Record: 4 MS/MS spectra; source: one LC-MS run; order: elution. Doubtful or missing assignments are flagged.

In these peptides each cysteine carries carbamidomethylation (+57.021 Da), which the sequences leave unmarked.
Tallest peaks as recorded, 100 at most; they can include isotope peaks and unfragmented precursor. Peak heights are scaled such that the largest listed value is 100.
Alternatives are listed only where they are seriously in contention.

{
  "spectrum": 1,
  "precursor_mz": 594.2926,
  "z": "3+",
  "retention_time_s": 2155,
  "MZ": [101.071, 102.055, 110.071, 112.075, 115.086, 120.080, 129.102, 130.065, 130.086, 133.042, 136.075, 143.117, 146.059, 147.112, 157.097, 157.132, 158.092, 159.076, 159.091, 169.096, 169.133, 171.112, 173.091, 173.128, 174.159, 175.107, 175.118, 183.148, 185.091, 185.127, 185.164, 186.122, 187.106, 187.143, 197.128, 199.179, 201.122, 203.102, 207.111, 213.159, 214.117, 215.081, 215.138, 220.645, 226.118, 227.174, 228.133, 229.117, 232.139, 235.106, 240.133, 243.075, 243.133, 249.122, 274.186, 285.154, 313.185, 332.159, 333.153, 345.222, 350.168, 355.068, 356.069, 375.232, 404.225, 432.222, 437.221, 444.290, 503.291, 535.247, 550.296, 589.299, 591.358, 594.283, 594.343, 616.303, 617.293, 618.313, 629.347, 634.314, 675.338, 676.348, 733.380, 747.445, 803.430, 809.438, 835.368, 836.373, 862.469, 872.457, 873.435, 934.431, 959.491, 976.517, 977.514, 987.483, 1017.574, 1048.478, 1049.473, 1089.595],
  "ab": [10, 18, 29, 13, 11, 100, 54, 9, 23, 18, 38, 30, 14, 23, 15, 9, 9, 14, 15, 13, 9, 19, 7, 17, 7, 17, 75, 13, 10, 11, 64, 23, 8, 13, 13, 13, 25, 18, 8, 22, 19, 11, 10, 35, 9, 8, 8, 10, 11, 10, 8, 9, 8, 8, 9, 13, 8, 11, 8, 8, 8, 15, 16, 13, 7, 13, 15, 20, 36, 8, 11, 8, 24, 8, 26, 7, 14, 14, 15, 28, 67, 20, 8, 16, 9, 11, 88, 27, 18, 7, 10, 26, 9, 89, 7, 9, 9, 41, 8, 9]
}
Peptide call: TTFANVVNVCGN[+0.9840]QSIR
Estimated confidence: fairly confident, 95%
Modified residues: deamidation on N12 | Intensity explained: 39% | Protein: Eosinophil cationic protein (RNASE3, P12724) | Neutral mass: 1779.856 Da
Marked peaks: [(175.12, "y1"), (375.23, "y3"), (503.29, "y4"), (618.31, "y5"), (675.34, "y6"), (835.37, "y7"), (934.43, "y8"), (1048.48, "y9"), (203.10, "b2"), (350.17, "b3"), (535.25, "b5"), (634.31, "b6"), (733.38, "b7"), (158.09, "y1-NH3"), (185.09, "b2-H2O"), (332.16, "b3-H2O"), (616.30, "b6-H2O"), (617.29, "b6-NH3"), (175.11, "a2"), (285.15, "internal ANV"), (313.19, "internal NVV"), (333.15, "internal FAN"), (432.22, "internal FANV"), (101.07, "immonium Q"), (120.08, "immonium F"), (133.04, "immonium C(cam)"), (676.35, "y6 13C"), (836.37, "y7 13C"), (1049.47, "y9 13C")]

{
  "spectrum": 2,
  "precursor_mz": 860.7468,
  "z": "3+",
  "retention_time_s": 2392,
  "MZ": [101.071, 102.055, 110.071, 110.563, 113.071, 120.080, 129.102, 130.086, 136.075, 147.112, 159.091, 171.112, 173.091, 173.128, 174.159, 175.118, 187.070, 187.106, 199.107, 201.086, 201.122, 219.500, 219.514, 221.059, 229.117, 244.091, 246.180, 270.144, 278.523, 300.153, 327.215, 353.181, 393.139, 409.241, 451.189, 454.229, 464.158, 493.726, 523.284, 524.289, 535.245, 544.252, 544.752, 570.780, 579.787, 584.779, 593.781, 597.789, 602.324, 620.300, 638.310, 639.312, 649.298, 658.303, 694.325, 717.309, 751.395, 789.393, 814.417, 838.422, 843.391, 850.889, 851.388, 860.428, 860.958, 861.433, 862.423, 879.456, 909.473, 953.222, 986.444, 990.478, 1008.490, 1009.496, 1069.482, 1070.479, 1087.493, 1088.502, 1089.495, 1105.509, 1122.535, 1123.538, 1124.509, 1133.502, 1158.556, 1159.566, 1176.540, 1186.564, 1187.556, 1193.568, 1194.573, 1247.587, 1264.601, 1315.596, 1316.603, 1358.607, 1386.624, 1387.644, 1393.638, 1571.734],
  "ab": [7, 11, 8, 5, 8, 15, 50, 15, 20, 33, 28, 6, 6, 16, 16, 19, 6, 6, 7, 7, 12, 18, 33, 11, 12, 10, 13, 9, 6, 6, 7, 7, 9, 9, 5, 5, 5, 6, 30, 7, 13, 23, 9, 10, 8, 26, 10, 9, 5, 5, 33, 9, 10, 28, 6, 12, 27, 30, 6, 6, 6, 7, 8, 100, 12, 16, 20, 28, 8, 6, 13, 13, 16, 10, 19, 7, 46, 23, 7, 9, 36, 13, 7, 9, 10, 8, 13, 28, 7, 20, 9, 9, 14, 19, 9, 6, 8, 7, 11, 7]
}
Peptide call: TVVQEMVNGEVVSSQ[+0.9840]VQEIEELM isolated at M+2
Estimated confidence: tentative, 40%
Close rivals: TVVQEMVNGEVVSSQVQ[+0.9840]EIEELM isolated at M+2, doubtful, 10%; TVVQEMVNGEVVSSQVQEIEELM isolated at M+3, doubtful, 5%
Neutral mass: 2579.219 Da (M+2 peak)
Marked peaks under the best match: [(990.48, "y8"), (201.12, "b2"), (1087.49, "b10"), (1186.56, "b11"), (1069.48, "b10-H2O"), (1571.73, "b15-NH3"), (173.13, "a2"), (101.07, "immonium Q"), (102.06, "immonium E"), (1070.48, "b10-H2O 13C"), (1088.50, "b10 13C")]

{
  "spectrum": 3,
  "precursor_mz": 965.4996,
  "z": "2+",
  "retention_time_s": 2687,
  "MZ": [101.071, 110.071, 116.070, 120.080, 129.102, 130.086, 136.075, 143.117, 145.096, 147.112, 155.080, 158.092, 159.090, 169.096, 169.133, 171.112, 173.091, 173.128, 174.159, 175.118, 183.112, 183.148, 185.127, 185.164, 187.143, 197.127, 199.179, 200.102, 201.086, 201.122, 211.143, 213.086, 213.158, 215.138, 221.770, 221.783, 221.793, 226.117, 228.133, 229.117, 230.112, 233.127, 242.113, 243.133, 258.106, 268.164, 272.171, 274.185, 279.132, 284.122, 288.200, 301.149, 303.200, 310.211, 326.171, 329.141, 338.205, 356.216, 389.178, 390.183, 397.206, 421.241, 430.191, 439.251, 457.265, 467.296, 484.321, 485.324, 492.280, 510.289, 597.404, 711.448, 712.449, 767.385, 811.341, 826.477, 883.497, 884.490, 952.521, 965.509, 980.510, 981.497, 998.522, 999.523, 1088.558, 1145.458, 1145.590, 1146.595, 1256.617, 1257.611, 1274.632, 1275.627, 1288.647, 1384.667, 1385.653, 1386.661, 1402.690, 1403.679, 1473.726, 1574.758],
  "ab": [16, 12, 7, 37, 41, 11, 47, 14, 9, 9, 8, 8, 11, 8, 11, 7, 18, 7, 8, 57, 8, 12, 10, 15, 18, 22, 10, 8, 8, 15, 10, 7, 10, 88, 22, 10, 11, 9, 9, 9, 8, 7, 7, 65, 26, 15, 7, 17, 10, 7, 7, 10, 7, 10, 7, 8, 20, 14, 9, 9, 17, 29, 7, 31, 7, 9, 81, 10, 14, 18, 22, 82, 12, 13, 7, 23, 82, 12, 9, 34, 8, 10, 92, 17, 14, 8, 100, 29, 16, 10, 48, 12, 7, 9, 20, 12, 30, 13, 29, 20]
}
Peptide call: no confident match
Neutral mass: 1928.985 Da

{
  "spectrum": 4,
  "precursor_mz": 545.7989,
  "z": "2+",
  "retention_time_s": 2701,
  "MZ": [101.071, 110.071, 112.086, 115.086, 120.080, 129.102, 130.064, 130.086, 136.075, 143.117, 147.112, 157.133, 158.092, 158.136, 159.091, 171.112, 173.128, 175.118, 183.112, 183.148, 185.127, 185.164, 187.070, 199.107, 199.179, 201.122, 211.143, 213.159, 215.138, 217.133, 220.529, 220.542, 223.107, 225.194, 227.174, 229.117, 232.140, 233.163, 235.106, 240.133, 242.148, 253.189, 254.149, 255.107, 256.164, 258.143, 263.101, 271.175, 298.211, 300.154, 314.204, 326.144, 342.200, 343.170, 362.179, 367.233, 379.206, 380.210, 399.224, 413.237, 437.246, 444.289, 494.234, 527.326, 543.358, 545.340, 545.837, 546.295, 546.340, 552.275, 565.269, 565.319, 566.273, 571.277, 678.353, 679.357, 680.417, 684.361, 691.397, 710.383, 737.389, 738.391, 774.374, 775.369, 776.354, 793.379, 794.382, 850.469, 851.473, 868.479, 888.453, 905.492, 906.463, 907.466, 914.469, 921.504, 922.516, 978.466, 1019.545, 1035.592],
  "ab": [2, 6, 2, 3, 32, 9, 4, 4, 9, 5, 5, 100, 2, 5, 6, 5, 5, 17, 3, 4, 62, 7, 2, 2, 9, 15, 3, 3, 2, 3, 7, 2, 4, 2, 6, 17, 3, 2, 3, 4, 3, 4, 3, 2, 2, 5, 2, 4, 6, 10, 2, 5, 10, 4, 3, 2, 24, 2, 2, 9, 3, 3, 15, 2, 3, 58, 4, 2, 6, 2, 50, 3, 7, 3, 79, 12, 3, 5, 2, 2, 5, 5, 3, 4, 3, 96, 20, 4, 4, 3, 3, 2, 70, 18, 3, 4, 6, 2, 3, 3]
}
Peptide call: ALLN[+0.9840]INQ[+0.9840]FR
Estimated confidence: tentative, 50%
Close rivals: ALLN[+0.9840]IN[+0.9840]QFR, tentative, 50%
Protein: Tubulin polyglutamylase TTLL13 (TTLL13, A6NNM8) | Neutral mass: 1089.583 Da
Marked peaks under the best match: [(175.12, "y1"), (565.27, "y4"), (678.35, "y5"), (793.38, "y6"), (906.46, "y7"), (1019.55, "y8"), (185.13, "b2"), (298.21, "b3"), (413.24, "b4"), (158.09, "y1-NH3"), (776.35, "y6-NH3"), (157.13, "a2"), (199.18, "internal LL-CO"), (201.12, "internal LN[+0.9840]-CO"), (227.17, "internal LL"), (229.12, "internal LN[+0.9840]"), (342.20, "internal LLN[+0.9840]"), (112.09, "immonium R-NH3"), (120.08, "immonium F"), (158.14, "a2 13C"), (566.27, "y4 13C"), (679.36, "y5 13C"), (794.38, "y6 13C"), (907.47, "y7 13C")]

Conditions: Derived from Homo sapiens. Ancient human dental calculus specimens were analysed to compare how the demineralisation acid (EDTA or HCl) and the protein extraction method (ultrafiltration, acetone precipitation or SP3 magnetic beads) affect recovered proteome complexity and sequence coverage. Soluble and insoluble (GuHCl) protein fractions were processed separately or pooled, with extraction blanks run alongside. Experimental condition: material: ancient dental calculus. The digest was prepared with trypsin.